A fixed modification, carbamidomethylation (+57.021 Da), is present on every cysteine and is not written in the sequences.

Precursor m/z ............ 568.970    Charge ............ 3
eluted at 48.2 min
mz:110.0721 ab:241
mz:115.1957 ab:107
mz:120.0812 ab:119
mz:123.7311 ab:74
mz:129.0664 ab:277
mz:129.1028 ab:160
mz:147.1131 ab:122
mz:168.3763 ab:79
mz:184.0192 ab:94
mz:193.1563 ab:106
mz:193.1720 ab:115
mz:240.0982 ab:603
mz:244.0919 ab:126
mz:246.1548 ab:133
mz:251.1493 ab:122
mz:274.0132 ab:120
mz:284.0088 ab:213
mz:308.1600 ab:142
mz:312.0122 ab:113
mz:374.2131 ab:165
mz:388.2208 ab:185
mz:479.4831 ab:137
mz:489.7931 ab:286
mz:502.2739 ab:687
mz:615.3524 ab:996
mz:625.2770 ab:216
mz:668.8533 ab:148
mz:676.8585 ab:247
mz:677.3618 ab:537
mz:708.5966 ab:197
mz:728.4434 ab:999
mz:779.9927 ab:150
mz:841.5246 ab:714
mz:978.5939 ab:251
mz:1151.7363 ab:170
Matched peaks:
m/z 728.4434: y6+
m/z 615.3524: y5+
m/z 841.5246: y7+
m/z 502.2739: y4+
m/z 240.0982: b2+
m/z 489.7931: y8++
m/z 978.5939: y8+
m/z 676.8585: y11++
m/z 110.0721: imm H
m/z 374.2131: y3+
m/z 246.1548: y2+
m/z 244.0919: int NE
m/z 251.1493: int HL
Candidates, best first:
#1 [Gln->pyro-Glu]-QQINEMHLLIQQAR	90%
Formula: C73H121N23O22S; Intensity explained: 61%; Protein: Exosome complex component 10 (EXOSC10, Q01780); Position in protein: 564-577; Species: Homo sapiens; Measured neutral mass: 1703.888 Da; Stretches of unproven order: Q1-Q2, N4-M6, A13-R14

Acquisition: Sample source (organism): Homo sapiens. enzyme=trypsin. Fragmentation technique: HCD.